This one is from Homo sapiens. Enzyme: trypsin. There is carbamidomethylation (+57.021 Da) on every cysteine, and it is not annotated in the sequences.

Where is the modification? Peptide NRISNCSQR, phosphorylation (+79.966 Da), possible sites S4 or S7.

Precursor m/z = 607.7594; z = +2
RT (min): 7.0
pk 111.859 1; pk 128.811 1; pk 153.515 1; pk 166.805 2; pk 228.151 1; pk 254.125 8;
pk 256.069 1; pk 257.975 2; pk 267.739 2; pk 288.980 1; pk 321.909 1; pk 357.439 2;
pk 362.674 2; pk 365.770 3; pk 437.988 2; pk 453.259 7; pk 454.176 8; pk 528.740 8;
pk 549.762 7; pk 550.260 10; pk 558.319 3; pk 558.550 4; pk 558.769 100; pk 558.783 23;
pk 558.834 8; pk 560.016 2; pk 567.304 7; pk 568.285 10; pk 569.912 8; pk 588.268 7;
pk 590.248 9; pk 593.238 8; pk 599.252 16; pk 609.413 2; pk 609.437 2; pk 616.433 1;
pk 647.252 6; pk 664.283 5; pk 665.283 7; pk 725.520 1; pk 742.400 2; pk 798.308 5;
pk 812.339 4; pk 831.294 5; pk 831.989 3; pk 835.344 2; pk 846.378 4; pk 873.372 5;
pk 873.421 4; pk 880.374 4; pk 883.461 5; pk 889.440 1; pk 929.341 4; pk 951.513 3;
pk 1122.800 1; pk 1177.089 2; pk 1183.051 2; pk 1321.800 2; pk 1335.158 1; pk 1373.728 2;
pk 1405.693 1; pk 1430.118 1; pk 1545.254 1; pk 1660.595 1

S4 is the modified position, so the peptide reads NRIS(ph)NCSQR. The ions y(5) at 664.283 and b(5) at 665.283 fit S4 and not S7.

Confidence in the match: 98%
Peak assignments:
* 254.125 = b(2)-NH3
* 453.259 = b(4)-H3PO4
* 558.769 = precursor-H3PO4++
* 567.304 = b(5)-H3PO4
* 599.252 = precursor-NH3++
* 647.252 = y(5)-NH3
* 664.283 = y(5)
* 665.283 = b(5)
* 831.294 = y(6)
* 846.378 = y(7)-H3PO4